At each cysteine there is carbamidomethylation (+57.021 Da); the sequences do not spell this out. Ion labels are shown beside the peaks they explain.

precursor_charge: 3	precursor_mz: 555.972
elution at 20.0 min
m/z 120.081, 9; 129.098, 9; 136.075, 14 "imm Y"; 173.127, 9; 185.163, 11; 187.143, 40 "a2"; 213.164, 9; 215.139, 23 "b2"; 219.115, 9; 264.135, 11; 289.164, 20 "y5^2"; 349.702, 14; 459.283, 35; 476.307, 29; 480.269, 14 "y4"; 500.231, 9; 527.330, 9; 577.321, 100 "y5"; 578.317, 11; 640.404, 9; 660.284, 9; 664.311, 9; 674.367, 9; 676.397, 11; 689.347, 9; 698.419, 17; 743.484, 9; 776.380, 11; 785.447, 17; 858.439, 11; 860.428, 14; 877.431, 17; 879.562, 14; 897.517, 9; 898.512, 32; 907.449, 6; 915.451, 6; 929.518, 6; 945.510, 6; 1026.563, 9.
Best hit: TLLNNTGYLVPPHAR
P(correct): 90%
Lower-ranked matches: none found
Mods: none; Chemical formula: C75H120N22O21; Calculated mass: 1664.8998 Da; Intensity explained: 34%; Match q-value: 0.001; Order not fixed by the main ion series: T1-L2, L3-V10, P12-R15

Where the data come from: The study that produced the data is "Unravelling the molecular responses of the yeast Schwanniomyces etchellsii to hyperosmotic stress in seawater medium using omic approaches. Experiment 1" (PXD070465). Experimental condition: organism: Schwanniomyces etchellsii; strain: CECT 11406; material: yeast cells. The proteins had been digested by trypsin. Source instrument: TripleTOF 6600+.